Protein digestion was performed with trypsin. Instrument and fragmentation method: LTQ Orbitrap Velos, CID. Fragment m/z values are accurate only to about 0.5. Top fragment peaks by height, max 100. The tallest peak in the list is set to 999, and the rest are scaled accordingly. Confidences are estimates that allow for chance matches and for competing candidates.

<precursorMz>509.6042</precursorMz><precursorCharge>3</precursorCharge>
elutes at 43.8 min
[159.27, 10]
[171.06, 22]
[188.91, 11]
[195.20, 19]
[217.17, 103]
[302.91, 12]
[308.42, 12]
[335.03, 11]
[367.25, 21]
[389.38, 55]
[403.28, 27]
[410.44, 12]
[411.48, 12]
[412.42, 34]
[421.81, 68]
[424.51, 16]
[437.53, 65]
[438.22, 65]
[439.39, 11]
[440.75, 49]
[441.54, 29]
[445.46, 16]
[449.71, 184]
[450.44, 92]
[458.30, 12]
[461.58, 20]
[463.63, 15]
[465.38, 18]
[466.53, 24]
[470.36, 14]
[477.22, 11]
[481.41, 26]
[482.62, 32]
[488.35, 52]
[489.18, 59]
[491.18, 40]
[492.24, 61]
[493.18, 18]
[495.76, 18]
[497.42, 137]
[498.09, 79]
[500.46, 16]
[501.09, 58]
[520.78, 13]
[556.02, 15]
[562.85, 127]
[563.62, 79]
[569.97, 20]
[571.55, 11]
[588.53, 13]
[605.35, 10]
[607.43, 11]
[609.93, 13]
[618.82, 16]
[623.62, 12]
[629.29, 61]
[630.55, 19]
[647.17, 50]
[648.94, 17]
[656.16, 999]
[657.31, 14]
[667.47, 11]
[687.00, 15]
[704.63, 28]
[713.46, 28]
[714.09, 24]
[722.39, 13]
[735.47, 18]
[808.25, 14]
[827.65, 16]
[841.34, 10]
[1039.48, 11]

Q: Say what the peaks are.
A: 217.17 (b2), 389.38 (y3), 403.28 (b3), 449.71 (y8(2+)), 488.35 (y4), 497.42 (y9-H2O(2+)), 562.85 (y10(2+)), 629.29 (b5), 656.16 (y11(2+)), 713.46 (y12(2+))

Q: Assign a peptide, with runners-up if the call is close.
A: TDWLLGHSEVTIR, probability 0.99

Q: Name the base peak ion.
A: Ion: y11(2+). m/z: 656.16. Corresponds to the last 11 residues (WLLGHSEVTIR), charge 2+.

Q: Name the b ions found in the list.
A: b2, b3 and b5.